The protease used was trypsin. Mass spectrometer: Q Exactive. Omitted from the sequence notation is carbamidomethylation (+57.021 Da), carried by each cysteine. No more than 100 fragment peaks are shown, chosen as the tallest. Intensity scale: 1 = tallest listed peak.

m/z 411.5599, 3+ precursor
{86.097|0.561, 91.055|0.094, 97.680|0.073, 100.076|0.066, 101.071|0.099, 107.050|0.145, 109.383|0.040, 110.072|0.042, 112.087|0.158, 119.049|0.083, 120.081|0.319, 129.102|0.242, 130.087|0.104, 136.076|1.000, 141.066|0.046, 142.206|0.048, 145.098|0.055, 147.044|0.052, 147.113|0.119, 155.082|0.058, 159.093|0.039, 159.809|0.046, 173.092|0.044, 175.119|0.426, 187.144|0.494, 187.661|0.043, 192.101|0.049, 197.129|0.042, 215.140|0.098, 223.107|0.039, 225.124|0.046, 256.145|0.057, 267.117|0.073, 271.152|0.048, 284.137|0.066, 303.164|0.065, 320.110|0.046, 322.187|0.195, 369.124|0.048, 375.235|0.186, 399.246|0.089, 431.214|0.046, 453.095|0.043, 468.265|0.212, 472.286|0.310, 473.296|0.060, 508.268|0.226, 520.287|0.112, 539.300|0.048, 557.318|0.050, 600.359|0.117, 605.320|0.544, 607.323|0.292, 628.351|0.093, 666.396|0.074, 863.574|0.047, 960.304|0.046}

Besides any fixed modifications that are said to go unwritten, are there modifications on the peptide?
None to report.

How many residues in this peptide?
The peptide is 10 residues long.

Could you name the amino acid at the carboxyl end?
R, arginine.

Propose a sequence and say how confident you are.
  RNKGTAPWFR [secure, 99%]

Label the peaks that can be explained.
112.09 immonium R-17
120.08 immonium F
159.09 immonium W
175.12 y(1)
271.15 b(2)
303.16 y(4)(2+)
322.19 y(2)
399.25 b(3)
508.27 y(3)
539.30 b(5)-18
557.32 b(5)
600.36 a(6)
605.32 y(4)
628.35 b(6)

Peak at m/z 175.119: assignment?
m/z 175.119 = y(1); the last residue (R), charge 1+.